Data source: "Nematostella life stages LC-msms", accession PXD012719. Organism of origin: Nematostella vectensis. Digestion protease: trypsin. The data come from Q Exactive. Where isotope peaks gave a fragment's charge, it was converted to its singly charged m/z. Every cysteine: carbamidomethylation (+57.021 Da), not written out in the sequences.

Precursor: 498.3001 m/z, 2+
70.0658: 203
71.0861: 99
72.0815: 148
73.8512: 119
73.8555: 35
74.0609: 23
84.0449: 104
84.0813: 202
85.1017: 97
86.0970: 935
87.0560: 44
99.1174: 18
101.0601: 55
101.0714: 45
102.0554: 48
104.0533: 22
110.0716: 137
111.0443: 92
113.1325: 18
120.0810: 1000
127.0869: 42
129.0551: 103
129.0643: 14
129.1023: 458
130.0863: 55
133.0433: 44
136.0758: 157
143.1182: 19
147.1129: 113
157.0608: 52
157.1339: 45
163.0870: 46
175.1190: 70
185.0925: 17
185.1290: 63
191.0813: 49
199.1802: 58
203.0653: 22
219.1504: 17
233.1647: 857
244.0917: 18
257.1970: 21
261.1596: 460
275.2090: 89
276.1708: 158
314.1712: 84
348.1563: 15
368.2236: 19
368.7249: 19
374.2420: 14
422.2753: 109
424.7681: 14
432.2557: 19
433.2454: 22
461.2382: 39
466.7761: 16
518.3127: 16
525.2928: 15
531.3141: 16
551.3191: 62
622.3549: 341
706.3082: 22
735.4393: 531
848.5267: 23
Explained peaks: 147.1129 -> y1, 275.2090 -> y2, 422.2753 -> y3, 551.3191 -> y4, 622.3549 -> y5, 735.4393 -> y6, 368.2236 -> y6²⁺, 848.5267 -> y7, 424.7681 -> y7²⁺, 261.1596 -> b2, 374.2420 -> b3, 129.1023 -> y1-H2O, 130.0863 -> y1-NH3, 257.1970 -> y2-H2O, 233.1647 -> a2, 157.1339 -> int(IA-CO), 185.1290 -> int(IA), 276.1708 -> int(FK), 314.1712 -> int(IAE), 348.1563 -> int(AEF), 461.2382 -> int(IAEF), 84.0449 -> immonium E-H2O, 84.0813 -> immonium K-NH3, 86.0970 -> immonium L/I, 102.0554 -> immonium E, 120.0810 -> immonium F
Candidate peptides: {"FLIAEFKK": 0.99}
Chemical formula: C50H78N10O11; Monoisotopic mass: 994.5852 Da; Precursor error: +0.5 ppm; Intensity explained: 74%; Backbone bonds with an ion: 7 of 7